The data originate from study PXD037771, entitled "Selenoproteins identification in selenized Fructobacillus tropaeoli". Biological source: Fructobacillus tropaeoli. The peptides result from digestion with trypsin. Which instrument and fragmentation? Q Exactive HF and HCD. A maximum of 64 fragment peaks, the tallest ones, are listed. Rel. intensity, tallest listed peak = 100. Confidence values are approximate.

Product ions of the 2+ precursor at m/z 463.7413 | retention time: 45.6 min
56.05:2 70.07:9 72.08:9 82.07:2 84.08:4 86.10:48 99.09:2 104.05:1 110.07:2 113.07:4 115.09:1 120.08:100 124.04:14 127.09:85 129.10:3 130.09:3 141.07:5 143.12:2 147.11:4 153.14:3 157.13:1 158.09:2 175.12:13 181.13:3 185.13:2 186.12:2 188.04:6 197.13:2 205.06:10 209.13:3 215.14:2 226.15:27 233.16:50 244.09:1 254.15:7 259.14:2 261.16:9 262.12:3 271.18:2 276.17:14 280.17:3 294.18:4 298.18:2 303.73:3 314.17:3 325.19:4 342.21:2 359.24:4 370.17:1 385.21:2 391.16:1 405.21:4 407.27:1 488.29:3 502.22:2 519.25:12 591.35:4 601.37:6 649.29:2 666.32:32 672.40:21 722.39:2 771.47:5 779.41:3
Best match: FLFNETR
Estimated confidence: 0.99
Mods: none; Calculated monoisotopic mass: 925.4658 Da; Mass error: +2.5 ppm; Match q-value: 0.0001
Fragment assignments:
ion	m/z
L/I immonium	86.10
F immonium	120.08
y1-17	158.09
y1	175.12
a2	233.16
int NE	244.09
y2-17	259.14
b2	261.16
int FN	262.12
y2	276.17
int FNE	391.16
y3	405.21
y4-17	502.22
y4	519.25
y5-17	649.29
y5	666.32
y6	779.41